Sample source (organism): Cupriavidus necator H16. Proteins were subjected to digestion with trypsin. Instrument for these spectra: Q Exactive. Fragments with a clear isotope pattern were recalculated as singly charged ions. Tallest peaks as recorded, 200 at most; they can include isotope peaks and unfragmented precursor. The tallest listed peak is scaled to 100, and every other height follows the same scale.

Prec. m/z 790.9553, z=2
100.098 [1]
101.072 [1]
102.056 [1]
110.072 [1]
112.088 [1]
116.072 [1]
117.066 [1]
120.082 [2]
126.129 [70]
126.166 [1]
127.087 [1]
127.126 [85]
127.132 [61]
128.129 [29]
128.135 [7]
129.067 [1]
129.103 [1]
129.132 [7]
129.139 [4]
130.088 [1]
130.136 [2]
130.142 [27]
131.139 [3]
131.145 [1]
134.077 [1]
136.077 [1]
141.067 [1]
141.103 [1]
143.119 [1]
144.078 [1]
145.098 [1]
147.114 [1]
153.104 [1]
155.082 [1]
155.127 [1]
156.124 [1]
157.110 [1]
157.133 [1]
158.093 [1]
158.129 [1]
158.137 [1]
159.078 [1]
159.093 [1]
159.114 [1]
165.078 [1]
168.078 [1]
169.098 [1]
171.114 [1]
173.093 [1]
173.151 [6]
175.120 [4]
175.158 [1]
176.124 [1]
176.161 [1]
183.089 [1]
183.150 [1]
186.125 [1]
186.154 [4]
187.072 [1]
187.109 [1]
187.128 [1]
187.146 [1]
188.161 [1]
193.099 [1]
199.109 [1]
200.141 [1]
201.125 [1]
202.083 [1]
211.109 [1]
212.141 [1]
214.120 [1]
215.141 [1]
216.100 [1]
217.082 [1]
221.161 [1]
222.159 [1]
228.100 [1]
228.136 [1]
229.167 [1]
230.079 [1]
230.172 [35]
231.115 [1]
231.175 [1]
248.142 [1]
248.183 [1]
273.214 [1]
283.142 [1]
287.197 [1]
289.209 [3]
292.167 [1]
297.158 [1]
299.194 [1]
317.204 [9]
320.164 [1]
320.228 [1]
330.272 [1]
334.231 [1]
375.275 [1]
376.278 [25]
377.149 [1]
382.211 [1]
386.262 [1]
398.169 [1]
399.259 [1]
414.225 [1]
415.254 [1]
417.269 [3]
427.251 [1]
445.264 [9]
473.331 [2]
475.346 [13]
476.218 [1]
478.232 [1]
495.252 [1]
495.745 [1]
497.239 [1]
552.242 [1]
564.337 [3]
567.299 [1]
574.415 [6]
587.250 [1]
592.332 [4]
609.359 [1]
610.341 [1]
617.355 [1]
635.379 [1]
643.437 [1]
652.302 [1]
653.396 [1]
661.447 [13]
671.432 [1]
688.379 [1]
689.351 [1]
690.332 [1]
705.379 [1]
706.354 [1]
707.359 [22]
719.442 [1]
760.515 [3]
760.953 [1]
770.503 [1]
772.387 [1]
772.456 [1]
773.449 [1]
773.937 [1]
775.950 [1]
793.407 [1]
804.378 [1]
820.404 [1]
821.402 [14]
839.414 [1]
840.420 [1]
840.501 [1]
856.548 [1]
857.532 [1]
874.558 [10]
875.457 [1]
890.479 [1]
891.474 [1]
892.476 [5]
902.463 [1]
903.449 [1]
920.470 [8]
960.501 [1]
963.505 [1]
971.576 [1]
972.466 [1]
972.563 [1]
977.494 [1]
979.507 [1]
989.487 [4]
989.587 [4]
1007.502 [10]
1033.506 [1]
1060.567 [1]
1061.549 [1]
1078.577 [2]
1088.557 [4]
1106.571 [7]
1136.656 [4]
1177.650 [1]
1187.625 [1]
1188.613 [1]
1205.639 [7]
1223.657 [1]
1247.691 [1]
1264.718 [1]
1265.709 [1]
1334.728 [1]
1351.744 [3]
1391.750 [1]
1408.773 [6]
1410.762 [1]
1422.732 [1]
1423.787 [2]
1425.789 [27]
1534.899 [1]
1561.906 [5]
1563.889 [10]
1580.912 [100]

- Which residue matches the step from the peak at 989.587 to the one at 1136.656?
  The gap amounts to 147.069; the matching residue is phenylalanine (F) at residue mass 147.068.

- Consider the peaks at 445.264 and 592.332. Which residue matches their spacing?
  That is a gap of 147.068, so it matches phenylalanine (F) (residue mass 147.068).

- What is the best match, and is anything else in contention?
  [+229.1629]-SQFDNVSVVK[+229.1629], 0.99

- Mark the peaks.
  376.278 = y1 | 475.346 = y2 | 574.415 = y3 | 661.447 = y4 | 760.515 = y5 | 874.558 = y6 | 989.587 = y7 | 1136.656 = y8 | 1264.718 = y9 | 317.204 = b1 | 445.264 = b2 | 592.332 = b3 | 707.359 = b4 | 821.402 = b5 | 920.470 = b6 | 1007.502 = b7 | 1106.571 = b8 | 1205.639 = b9 | 643.437 = y4-H2O | 856.548 = y6-H2O | 857.532 = y6-NH3 | 971.576 = y7-H2O | 972.563 = y7-NH3 | 1247.691 = y9-NH3 | 427.251 = b2-H2O | 689.351 = b4-H2O | 690.332 = b4-NH3 | 804.378 = b5-NH3 | 902.463 = b6-H2O | 903.449 = b6-NH3 | 989.487 = b7-H2O | 1088.557 = b8-H2O | 1187.625 = b9-H2O | 1188.613 = b9-NH3 | 289.209 = a1 | 417.269 = a2 | 564.337 = a3 | 793.407 = a5 | 892.476 = a6 | 979.507 = a7 | 1078.577 = a8 | 1177.650 = a9 | 1580.912 = precursor | 159.114 = VS-CO internal | 169.098 = VS-H2O internal | 186.125 = NV-CO internal | 187.109 = VS internal | 202.083 = DN-CO internal | 214.120 = NV internal | 230.079 = DN internal | 377.149 = FDN internal | 476.218 = FDNV internal | 101.072 = imm Q | 120.082 = imm F | 230.172 = tag ion | 126.129 = reporter | 127.126 = reporter | 127.132 = reporter | 128.129 = reporter | 128.135 = reporter | 129.132 = reporter | 129.139 = reporter | 130.136 = reporter | 130.142 = reporter | 131.139 = reporter | 131.145 = reporter | 231.175 = tag ion iso1